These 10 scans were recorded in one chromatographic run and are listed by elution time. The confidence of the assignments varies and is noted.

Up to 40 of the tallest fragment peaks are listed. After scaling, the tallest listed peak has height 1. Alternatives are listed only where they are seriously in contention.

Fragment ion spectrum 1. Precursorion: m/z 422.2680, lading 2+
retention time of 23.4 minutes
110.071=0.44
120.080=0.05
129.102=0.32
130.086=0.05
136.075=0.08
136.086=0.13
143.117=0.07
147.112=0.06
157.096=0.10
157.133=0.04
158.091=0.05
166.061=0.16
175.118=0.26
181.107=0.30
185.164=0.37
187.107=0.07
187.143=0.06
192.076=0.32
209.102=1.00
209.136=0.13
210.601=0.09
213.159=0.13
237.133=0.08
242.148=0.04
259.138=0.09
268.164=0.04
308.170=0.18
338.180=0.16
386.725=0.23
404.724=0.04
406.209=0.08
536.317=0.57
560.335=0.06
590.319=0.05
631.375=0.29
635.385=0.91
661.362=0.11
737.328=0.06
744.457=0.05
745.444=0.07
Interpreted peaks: y1 at 147.112 | y5 at 560.335 | y6 at 631.375 | y7 at 744.457 | b2 at 213.159 | y1-H2O at 129.102 | y1-NH3 at 130.086 | a2 at 185.164
What it could be:
#1 VIATLQAK (good, 90%)
Calculated monoisotopic mass: 842.5226 Da
Cleavages seen: 4 of 7
Observed mass: 842.521 Da

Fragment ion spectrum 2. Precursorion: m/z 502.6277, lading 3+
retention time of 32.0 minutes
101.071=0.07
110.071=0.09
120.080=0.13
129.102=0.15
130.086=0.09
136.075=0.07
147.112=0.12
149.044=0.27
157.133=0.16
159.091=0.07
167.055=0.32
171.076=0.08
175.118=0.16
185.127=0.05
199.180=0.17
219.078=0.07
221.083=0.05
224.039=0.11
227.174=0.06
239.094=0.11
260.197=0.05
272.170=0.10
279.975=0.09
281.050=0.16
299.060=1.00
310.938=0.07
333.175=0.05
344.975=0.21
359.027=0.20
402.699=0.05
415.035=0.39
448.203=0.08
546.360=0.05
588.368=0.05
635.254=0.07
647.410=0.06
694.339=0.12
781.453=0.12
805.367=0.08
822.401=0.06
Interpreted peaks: y1 at 147.112 | y5 at 588.368 | y1-H2O at 129.102 | y1-NH3 at 130.086 | imm. Q at 101.071 | imm. H at 110.071
What it could be:
#1 IEHALGTPVQTLVK (tentative, 60%)
Observed mass: 1504.861 Da

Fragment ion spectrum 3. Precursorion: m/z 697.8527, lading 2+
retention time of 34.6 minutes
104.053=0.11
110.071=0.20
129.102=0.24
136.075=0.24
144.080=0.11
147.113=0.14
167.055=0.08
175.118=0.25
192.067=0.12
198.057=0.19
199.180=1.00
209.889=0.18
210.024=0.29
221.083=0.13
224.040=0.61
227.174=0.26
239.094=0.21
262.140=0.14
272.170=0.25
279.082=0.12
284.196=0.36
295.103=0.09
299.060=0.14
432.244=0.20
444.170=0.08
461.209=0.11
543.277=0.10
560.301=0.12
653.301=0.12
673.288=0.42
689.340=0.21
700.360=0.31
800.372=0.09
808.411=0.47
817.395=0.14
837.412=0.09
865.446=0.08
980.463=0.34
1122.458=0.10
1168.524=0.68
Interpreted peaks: y1 at 147.113 | y2 at 262.140 | y4 at 432.244 | y5 at 560.301 | y6 at 689.340 | y7 at 817.395 | y8 at 980.463 | y10 at 1168.524 | b2 at 227.174 | b3 at 284.196 | y1-H2O at 129.102 | y5-NH3 at 543.277 | y7-NH3 at 800.372 | a2 at 199.180 | imm. M at 104.053 | imm. Y at 136.075
What it could be:
#1 LIGMYQEQGIDK (firm, 99%)
Calculated monoisotopic mass: 1393.6912 Da
Cleavages seen: 9 of 11
Observed mass: 1393.691 Da

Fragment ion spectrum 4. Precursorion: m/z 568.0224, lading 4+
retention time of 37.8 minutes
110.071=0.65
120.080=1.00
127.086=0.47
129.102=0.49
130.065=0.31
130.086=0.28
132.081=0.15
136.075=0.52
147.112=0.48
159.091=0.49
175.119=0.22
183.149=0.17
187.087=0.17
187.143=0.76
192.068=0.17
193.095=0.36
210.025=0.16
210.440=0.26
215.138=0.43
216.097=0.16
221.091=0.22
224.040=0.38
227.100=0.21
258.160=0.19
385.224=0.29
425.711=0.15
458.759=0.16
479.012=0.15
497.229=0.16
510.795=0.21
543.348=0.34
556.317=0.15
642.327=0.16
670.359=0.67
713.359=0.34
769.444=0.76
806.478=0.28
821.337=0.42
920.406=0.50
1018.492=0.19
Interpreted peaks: y1 at 147.112 | y6 at 642.327 | y7 at 713.359 | y8++ at 425.711 | y10 at 1018.492 | y1-H2O at 129.102 | y1-NH3 at 130.086 | b6-NH3 at 821.337 | a2 at 258.160 | imm. H at 110.071 | imm. F at 120.080 | imm. Y at 136.075 | imm. W at 159.091
What it could be:
#1 VWTNC[+71.0371]YHLYPAHAAFGGYK (good, 90%)
Observed mass: 2268.060 Da

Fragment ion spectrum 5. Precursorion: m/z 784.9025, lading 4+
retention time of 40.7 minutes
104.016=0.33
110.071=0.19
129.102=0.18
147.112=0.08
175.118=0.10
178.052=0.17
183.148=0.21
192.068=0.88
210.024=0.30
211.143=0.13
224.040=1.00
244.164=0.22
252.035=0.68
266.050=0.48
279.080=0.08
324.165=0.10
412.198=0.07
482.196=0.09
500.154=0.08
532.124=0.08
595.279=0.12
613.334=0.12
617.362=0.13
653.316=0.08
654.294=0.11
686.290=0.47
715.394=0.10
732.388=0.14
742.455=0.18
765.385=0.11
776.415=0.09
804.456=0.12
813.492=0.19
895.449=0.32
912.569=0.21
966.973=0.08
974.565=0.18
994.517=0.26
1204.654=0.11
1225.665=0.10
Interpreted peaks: y1 at 175.118 | y5 at 617.362 | y6 at 732.388 | y7 at 895.449 | y8 at 994.517 | y10 at 1204.654 | b3 at 324.165 | b17++ at 966.973 | imm. H at 110.071
What it could be:
#1 SVHSFHSYFLRPGDSSKPIVYDVETLR (good, 90%)
Calculated monoisotopic mass: 3135.5778 Da
Cleavages seen: 7 of 26
Observed mass: 3135.581 Da

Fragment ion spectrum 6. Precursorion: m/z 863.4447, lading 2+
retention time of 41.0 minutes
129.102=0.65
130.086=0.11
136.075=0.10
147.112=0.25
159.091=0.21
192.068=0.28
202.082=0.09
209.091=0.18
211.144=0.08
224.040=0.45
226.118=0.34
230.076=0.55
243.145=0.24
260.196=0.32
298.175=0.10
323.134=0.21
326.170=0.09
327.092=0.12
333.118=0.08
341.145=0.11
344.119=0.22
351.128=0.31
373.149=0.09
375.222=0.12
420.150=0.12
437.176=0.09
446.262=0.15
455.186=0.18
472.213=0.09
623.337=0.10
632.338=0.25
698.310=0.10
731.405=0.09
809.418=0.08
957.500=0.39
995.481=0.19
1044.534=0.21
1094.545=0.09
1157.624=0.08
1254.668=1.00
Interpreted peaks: y1 at 147.112 | y2 at 260.196 | y3 at 375.222 | y4 at 446.262 | y5 at 632.338 | y6 at 731.405 | y8 at 957.500 | y9 at 1044.534 | y10 at 1157.624 | y11 at 1254.668 | b2 at 230.076 | b3 at 344.119 | b4 at 472.213 | b9 at 995.481 | b10 at 1094.545 | y1-H2O at 129.102 | y1-NH3 at 130.086 | b3-NH3 at 327.092 | b4-NH3 at 455.186 | a2 at 202.082 | int. PL at 211.144 | int. NK at 243.145 | int. PLS at 298.175 | int. PEV at 326.170 | int. WAD at 373.149 | int. PLSPEV at 623.337 | int. PEVWAD at 698.310 | imm. W at 159.091
What it could be:
#1 NDNKPLSPEVWADLK (firm, 99%)
Calculated monoisotopic mass: 1724.8733 Da
Cleavages seen: 12 of 14
Observed mass: 1724.875 Da

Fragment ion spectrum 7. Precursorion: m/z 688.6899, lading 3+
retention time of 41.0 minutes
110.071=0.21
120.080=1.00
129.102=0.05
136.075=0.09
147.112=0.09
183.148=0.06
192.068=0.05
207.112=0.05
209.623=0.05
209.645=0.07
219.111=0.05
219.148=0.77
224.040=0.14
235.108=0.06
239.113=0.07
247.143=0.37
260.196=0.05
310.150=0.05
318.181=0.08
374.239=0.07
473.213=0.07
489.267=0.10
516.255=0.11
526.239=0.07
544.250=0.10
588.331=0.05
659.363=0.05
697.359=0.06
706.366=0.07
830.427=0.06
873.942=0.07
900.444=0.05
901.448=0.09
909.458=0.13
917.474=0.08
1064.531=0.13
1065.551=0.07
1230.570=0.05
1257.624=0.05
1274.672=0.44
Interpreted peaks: y1 at 147.112 | y2 at 260.196 | y3 at 374.239 | y4 at 489.267 | y5 at 588.331 | y6 at 659.363 | y8 at 830.427 | y9 at 917.474 | y10 at 1064.531 | y12 at 1274.672 | y13++ at 706.366 | y16++ at 873.942 | y17++ at 909.458 | b2 at 247.143 | b3 at 318.181 | y1-H2O at 129.102 | y9-NH3 at 900.444 | y13-H2O++ at 697.359 | a2 at 219.148 | int. AY-CO at 207.112 | int. FA at 219.111 | int. AY at 235.108 | int. TH at 239.113 | int. ATH at 310.150 | int. YATH at 473.213 | imm. H at 110.071 | imm. F at 120.080 | imm. Y at 136.075
What it could be:
#1 VFAYATHPIFSGNAVDNIK (firm, 99%)
Calculated monoisotopic mass: 2063.0476 Da
Cleavages seen: 13 of 18
Observed mass: 2063.048 Da

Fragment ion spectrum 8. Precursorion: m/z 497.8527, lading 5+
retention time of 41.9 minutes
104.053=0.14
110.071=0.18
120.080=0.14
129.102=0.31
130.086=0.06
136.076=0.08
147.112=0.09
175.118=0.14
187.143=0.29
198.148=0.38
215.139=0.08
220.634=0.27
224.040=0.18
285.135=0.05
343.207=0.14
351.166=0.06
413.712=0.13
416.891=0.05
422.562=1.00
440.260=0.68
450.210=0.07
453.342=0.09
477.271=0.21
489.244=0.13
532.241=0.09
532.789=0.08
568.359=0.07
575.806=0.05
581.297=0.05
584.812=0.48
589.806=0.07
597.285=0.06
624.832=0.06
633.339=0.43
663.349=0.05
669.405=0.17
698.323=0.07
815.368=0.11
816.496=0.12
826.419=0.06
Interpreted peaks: y1 at 147.112 | y3++ at 187.143 | y11++ at 663.349 | b2 at 215.139 | y1-H2O at 129.102 | y1-NH3 at 130.086 | imm. M at 104.053 | imm. H at 110.071 | imm. F at 120.080 | imm. Y at 136.076
What it could be:
#1 TLASLHYENMPYDGVHFHILK (tentative, 60%)
Observed mass: 2484.227 Da

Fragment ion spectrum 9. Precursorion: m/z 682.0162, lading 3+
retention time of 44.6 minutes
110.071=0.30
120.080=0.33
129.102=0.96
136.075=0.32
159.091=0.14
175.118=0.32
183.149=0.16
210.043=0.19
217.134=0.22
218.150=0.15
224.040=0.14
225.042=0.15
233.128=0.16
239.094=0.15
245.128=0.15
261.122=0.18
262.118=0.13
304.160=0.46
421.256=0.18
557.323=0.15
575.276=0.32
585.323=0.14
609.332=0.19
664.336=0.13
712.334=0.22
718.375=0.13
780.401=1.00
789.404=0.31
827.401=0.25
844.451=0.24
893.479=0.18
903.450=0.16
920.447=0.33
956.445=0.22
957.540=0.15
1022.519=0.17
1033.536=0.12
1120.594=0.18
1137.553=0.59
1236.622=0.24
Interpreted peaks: y1 at 175.118 | y2 at 304.160 | y5 at 575.276 | y6 at 712.334 | b7-NH3 at 827.401 | precursor++ at 1022.519 | imm. H at 110.071 | imm. F at 120.080 | imm. Y at 136.075
What it could be:
#1 QPKPYVMLFDLHGVDER (good, 90%)
Calculated monoisotopic mass: 2043.0248 Da
Cleavages seen: 4 of 16
Observed mass: 2043.027 Da

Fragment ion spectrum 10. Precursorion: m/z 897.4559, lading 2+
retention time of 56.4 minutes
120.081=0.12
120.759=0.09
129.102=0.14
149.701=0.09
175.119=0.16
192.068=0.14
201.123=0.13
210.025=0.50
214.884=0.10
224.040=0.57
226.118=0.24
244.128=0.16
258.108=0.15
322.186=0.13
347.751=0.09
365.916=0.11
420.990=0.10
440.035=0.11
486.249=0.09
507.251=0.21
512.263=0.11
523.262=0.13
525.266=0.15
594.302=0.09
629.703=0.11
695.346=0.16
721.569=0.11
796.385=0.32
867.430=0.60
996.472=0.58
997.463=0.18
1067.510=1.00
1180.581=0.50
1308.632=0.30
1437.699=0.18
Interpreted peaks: y1 at 175.119 | y4 at 523.262 | y5 at 594.302 | y6 at 695.346 | y7 at 796.385 | y8 at 867.430 | y9 at 996.472 | y10 at 1067.510 | y11 at 1180.581 | y13 at 1437.699 | b3 at 244.128 | b5 at 486.249 | b3-H2O at 226.118 | a2 at 129.102 | int. SL at 201.123 | int. EQ at 258.108 | imm. F at 120.081
What it could be:
#1 GVSLEQLAEATTANFSR (firm, 99%)
Calculated monoisotopic mass: 1792.8955 Da
Cleavages seen: 12 of 16
Observed mass: 1792.897 Da

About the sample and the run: Protein cleavage by trypsin. The experiment used Q Exactive HF as its mass spectrometer.